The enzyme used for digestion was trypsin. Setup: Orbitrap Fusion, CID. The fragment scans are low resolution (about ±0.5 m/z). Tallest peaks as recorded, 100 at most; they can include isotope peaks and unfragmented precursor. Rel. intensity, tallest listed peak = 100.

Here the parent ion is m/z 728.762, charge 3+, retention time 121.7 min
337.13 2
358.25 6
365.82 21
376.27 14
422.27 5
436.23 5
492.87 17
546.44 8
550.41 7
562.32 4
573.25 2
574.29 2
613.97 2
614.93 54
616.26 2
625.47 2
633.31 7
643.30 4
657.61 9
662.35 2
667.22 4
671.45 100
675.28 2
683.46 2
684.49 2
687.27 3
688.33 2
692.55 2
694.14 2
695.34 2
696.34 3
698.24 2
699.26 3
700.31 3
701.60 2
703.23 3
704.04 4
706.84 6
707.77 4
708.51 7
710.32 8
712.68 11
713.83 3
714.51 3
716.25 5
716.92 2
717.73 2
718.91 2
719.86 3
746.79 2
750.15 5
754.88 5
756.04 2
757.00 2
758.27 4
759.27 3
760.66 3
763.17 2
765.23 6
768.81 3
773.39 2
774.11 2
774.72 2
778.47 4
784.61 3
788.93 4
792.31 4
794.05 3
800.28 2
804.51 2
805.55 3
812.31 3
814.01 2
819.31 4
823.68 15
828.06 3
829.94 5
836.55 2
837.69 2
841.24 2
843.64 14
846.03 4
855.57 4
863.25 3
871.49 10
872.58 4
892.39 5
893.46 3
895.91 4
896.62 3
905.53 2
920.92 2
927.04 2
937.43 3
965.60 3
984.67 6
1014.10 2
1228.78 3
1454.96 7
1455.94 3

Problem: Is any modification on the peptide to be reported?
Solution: Yes. Modification entry: a TMT 6/10/11-plex tag on the N-terminus, carbamidomethylation on C1, acetylation on K14 and a TMT 6/10/11-plex tag on K15.

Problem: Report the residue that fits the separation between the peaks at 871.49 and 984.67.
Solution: Peak-to-peak difference 113.18; matches leucine or isoleucine (L/I), residue mass 113.08.

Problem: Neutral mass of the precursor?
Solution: M = (m/z − 1.00728) × 3 = 2183.264 Da.

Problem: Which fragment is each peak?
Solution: 376.27 is y1 +K[+229.1629] | 546.44 is y2 +K[+42.0106] | 365.82 is y4^2 +PS | 843.64 is y5 +L | 657.61 is y9^2 | 562.32 is b3 +[+229.1629]-C[+57.0215]AT | 871.49 is b6 +PVI | 984.67 is b7 +I | 492.87 is b7^2 | 1228.78 is b9 +DE | 614.93 is b9^2 | 671.45 is b10^2 +I | 1454.96 is b11 +L | 872.58 is b6 isotope | 1455.94 is b11 isotope

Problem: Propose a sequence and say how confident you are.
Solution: [+229.1629]-C[+57.0215]ATPVIIDEILPSK[+42.0106]K[+229.1629]
Estimated confidence: very strong, 99%

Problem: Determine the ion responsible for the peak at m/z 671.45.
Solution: m/z 671.45 is labelled b10^2, which refers to the first 10 residues (CATPVIIDEI), charge 2+.

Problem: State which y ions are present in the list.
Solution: y1, y2, y4, y5 and y9.

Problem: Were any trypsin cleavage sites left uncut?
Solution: Zero.

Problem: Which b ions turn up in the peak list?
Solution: b3, b6, b7, b9, b10 and b11.